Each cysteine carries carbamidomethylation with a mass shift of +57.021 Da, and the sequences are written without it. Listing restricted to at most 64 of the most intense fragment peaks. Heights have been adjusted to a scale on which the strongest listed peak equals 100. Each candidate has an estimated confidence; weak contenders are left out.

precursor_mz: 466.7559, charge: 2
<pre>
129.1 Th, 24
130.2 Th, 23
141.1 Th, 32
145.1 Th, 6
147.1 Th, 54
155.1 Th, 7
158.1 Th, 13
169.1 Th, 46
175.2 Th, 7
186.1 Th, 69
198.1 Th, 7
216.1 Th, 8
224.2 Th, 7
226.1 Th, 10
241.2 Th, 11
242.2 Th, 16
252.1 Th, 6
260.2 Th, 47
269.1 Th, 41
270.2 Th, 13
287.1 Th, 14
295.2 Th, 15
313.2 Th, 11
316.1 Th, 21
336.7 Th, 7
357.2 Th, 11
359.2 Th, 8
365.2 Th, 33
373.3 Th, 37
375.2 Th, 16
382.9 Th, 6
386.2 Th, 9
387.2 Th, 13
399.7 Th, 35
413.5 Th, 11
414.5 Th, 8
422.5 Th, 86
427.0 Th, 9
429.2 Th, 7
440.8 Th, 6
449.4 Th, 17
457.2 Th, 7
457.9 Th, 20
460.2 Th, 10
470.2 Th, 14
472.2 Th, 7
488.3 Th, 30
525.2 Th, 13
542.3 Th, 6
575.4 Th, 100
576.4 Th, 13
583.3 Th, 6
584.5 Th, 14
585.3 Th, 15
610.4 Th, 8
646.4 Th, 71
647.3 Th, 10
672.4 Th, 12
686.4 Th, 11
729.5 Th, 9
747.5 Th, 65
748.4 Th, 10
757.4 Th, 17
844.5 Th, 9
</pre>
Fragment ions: {"y1 +K": 147.1, "y2 +L": 260.2, "y3 +I": 373.3, "y4 +D": 488.3, "y5 +S": 575.4, "y6 +A": 646.4, "y7 +T": 747.5, "b2 +AN": 186.1, "b3 +T": 287.1, "y1-H2O": 129.1, "y2-H2O": 242.2, "y8-NH3": 844.5, "b2-NH3": 169.1, "b3-H2O": 269.1, "b6-H2O": 542.3, "a2": 158.1, "precursor-H2O++": 457.9, "y5 isotope": 576.4, "y6 isotope": 647.3, "y7 isotope": 748.4}
Ranking:
1. ANTASDILK (prob. 99%)
Formula: C39H69N11O15
Monoisotopic mass: 931.4975 Da
Precursor error: -0.2 ppm
Share of listed intensity explained: 53%
From protein: Glutamine synthetase (glnA, A0A147HXR5)
Position in protein: 2-10
Measured neutral mass: 931.497 Da
Stretches of unproven order: A1-N2

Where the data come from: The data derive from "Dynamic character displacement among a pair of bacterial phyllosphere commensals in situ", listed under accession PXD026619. The study covers Rhizobium sp. Leaf68 and Sphingomonas sp. Leaf257. The protein sample was treated with trypsin for digestion. Mass spectrometer Orbitrap Fusion, fragmentation HCD. Fragment m/z values are accurate only to about 0.5.